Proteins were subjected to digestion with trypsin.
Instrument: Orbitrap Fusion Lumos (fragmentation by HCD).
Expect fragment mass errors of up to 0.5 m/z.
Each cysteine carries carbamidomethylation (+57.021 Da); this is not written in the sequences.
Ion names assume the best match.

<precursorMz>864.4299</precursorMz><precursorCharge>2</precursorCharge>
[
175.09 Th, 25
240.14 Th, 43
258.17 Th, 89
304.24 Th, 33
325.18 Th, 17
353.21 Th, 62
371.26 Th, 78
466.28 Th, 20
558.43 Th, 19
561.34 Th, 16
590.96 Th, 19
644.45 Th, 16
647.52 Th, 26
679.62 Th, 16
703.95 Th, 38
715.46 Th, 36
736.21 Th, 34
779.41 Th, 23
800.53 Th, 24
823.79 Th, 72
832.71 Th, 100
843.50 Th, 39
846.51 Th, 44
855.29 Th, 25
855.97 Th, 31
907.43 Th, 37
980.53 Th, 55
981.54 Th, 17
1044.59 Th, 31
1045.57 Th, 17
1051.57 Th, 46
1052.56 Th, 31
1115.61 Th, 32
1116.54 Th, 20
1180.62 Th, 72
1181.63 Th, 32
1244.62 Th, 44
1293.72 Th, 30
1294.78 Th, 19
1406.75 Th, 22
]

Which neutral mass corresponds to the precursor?
By the relation M = (m/z − 1.00728) × 2, M is 1726.845 Da.

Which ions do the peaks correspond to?
* 175.09 = y1
* 240.14 = b2-H2O
* 258.17 = b2
* 304.24 = y2
* 353.21 = b3-H2O
* 371.26 = b3
* 466.28 = b4-H2O
* 558.43 = y9++
* 561.34 = y4
* 679.62 = y11++
* 736.21 = y12++
* 779.41 = y6
* 855.29 = precursor-H2O++
* 907.43 = y7
* 1044.59 = y8
* 1045.57 = y8 isotope
* 1115.61 = y9
* 1116.54 = y9 isotope
* 1244.62 = y10
* 1406.75 = b12-H2O

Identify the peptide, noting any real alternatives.
EQLIEAHQAM[Oxidation]KEER 0.99

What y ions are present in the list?
y1, y2, y4, y6, y7, y8, y9, y10, y11 and y12.

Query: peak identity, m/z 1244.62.
m/z 1244.62 is due to y10, that is, the last 10 residues (EAHQAMKEER), charge 1+.

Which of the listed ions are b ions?
b2 and b3.

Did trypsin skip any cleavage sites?
Yes: after K11 (1 in all).